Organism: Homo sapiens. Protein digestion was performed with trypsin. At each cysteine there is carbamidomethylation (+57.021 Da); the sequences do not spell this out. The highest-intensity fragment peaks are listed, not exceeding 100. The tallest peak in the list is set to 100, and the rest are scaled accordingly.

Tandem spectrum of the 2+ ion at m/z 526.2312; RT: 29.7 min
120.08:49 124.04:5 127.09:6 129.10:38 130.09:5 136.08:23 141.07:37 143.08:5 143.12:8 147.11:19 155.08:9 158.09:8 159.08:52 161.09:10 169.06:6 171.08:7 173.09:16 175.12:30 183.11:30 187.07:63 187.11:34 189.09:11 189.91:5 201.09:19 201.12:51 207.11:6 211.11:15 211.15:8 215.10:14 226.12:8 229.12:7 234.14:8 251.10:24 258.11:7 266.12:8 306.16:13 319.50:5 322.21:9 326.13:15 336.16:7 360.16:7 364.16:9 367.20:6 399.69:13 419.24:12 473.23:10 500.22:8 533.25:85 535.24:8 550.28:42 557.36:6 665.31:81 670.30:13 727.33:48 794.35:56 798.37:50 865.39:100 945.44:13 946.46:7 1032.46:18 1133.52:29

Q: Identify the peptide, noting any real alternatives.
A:
- GEAEDMLMR: 99%

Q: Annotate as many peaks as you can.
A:
158.09	y1-NH3
159.08	a2
169.06	b2-H2O
173.09	internal-EA-CO
175.12	y1
187.07	b2
201.09	internal-EA
258.11	b3
306.16	y2
360.16	internal-DML
419.24	y3
550.28	y4
665.31	y5
794.35	y6
865.39	y7

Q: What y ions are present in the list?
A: y1, y2, y3, y4, y5, y6 and y7.

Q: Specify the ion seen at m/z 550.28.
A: m/z: 550.28 | Ion: y4 | Description: the last 4 residues (MLMR), charge 1+

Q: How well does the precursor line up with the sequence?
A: The theoretical value, m/z 526.2310, yields a relative error of +0.4 ppm.